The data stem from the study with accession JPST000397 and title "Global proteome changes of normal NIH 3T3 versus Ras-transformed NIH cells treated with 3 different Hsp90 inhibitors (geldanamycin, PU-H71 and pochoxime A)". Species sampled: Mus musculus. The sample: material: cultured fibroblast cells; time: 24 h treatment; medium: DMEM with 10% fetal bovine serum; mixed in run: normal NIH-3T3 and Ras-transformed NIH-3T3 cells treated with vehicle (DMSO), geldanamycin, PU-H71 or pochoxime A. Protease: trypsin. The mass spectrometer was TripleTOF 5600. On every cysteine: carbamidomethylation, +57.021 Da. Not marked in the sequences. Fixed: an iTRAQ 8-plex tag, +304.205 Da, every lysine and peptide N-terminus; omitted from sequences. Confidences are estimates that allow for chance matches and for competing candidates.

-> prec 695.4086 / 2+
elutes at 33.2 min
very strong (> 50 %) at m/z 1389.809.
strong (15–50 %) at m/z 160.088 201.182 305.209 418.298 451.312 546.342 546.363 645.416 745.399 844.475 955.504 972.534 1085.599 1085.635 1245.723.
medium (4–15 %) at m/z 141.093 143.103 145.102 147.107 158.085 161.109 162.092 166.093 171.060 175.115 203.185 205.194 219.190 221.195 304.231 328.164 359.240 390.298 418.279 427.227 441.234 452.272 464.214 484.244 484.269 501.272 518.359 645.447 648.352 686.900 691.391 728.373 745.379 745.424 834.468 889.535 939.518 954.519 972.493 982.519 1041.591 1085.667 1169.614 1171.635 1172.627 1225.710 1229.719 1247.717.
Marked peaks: y4 501.27, y5 648.35, y6 745.40, y7 844.48, y8 972.53, b1 418.30, b2 546.36, b3 645.42, b5 889.54, y4-NH3 484.24, y6-NH3 728.37, y8-H2O 954.52, y8-NH3 955.50, a1 390.30, a2 518.36, p-NH3^2 686.90
Hits:
* IQVPFPTQR | very high
Calculated monoisotopic mass: 1388.8083 Da
Precursor error: -4.1 ppm
Species: Mus musculus